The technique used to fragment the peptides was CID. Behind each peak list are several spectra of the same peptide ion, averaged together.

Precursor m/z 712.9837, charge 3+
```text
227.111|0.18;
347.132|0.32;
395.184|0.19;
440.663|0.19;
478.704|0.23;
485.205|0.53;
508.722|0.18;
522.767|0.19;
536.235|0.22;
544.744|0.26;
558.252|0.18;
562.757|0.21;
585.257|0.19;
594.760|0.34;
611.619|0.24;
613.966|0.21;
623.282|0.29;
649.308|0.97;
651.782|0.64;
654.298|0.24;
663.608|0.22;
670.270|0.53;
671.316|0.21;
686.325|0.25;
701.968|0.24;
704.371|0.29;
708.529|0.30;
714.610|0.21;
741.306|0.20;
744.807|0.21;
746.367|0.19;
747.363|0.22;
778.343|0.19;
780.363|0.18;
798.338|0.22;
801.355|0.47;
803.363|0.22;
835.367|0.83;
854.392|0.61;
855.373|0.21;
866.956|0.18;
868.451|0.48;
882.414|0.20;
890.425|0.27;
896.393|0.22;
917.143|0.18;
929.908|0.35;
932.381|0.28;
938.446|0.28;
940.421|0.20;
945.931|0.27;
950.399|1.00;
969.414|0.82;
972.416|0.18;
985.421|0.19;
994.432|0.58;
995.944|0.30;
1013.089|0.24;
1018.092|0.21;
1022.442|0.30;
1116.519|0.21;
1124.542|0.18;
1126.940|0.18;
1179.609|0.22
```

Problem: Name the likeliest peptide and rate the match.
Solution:
  SC[Carbamidomethyl]VWHALDFADGELKEEM - secure, 99%

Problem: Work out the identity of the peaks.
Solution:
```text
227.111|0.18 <unassigned>;
347.132|0.32 <b3+>;
395.184|0.19 <internal WHA>;
440.663|0.19 <unassigned>;
478.704|0.23 <unassigned>;
485.205|0.53 <b8++>;
508.722|0.18 <unassigned>;
522.767|0.19 <unassigned>;
536.235|0.22 <y4+>;
544.744|0.26 <unassigned>;
558.252|0.18 <unassigned>;
562.757|0.21 <unassigned>;
585.257|0.19 <b10-H2O++>;
594.760|0.34 <unassigned>;
611.619|0.24 <unassigned>;
613.966|0.21 <unassigned>;
623.282|0.29 <unassigned>;
649.308|0.97 <y5+>;
651.782|0.64 <b11++>;
654.298|0.24 <unassigned>;
663.608|0.22 <unassigned>;
670.270|0.53 <b5+>;
671.316|0.21 <unassigned>;
686.325|0.25 <unassigned>;
701.968|0.24 <unassigned>;
704.371|0.29 <unassigned>;
708.529|0.30 <unassigned>;
714.610|0.21 <unassigned>;
741.306|0.20 <b6+>;
744.807|0.21 <b13++>;
746.367|0.19 <unassigned>;
747.363|0.22 <unassigned>;
778.343|0.19 <y6+>;
780.363|0.18 <unassigned>;
798.338|0.22 <unassigned>;
801.355|0.47 <b14++>;
803.363|0.22 <unassigned>;
835.367|0.83 <y7+>;
854.392|0.61 <b7+>;
855.373|0.21 <unassigned>;
866.956|0.18 <unassigned>;
868.451|0.48 <unassigned>;
882.414|0.20 <unassigned>;
890.425|0.27 <unassigned>;
896.393|0.22 <unassigned>;
917.143|0.18 <unassigned>;
929.908|0.35 <b16++>;
932.381|0.28 <y8-H2O+>;
938.446|0.28 <unassigned>;
940.421|0.20 <unassigned>;
945.931|0.27 <unassigned>;
950.399|1.00 <y8+>;
969.414|0.82 <b8+>;
972.416|0.18 <unassigned>;
985.421|0.19 <b17-H2O++>;
994.432|0.58 <b17++>;
995.944|0.30 <unassigned>;
1013.089|0.24 <unassigned>;
1018.092|0.21 <unassigned>;
1022.442|0.30 <unassigned>;
1116.519|0.21 <b9+>;
1124.542|0.18 <unassigned>;
1126.940|0.18 <unassigned>;
1179.609|0.22 <unassigned>
```

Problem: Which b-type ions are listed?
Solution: b3, b5, b6, b7, b8, b9, b11, b13, b14, b16 and b17.

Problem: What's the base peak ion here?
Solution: The peak at m/z 950.399 comes from y8+, that is, the last 8 residues (DGELKEEM), charge 1+.